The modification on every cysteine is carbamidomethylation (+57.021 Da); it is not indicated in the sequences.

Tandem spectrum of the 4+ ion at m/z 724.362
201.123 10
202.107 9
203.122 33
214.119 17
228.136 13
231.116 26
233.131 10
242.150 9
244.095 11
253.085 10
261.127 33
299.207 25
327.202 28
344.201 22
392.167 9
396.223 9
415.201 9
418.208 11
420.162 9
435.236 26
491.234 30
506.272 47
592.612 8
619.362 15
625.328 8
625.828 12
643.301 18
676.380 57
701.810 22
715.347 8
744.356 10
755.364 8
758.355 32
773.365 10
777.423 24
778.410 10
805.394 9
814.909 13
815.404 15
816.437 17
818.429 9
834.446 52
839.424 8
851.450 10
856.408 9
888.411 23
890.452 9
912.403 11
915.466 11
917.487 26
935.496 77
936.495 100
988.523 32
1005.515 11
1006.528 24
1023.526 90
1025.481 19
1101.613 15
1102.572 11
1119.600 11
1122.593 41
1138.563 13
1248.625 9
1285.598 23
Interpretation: VMLM[Oxidation]PEDKPETDLIM[Oxidation]IATGTGIAPYR [99%]
PTMs: oxidation on M4 and oxidation on M15
Formula: C126H208N30O41S3
Share of listed intensity explained: 64%
Bond coverage: 15 of 25
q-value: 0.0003
Protein match: ferredoxin--NADP(+) reductase (Esi_0112_0005, D8LCX8)
Location: 224-249
Protein's organism: Ectocarpus siliculosus
Residues whose order the peaks leave open: V1-M2, P5-D12, P24-R26
Fragment annotation:
y19-NH3++ 1023.53
y9 935.50
y6 676.38
y8 834.45
y4 506.27
a2 203.12
int(LM[Oxidation]) 261.13
b13++ 758.36
y10-H2O 988.52
b4 491.23
y3 435.24
b2 231.12
y9-H2O 917.49
y7 777.42
y10 1006.53
b15++ 888.41
b3 344.20
b12++ 701.81
y8-H2O 816.44
b14++ 13C 815.40
y11-H2O 1101.61
y5 619.36
b14++ 814.91
b21++ 1138.56
y12-NH3++ 13C 625.83
y11 1119.60
y3-NH3 418.21
y11-NH3 1102.57
int(LM[Oxidation]-CO) 233.13
y12-H2O 1248.63
int(MLM[Oxidation]) 392.17
int(GIA) 242.15
y12-NH3++ 625.33

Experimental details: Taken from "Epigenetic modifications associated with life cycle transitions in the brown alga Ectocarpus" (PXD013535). This sample is of Ectocarpus siliculosus origin. Conditions of this sample: strain: Ec32; material: histones from isolated nuclei; extract: acid-extracted histones, SDS-PAGE gel band, protease digest. Protease for the digest: trypsin. The spectra come from Q Exactive HF-X, and fragmentation was by HCD.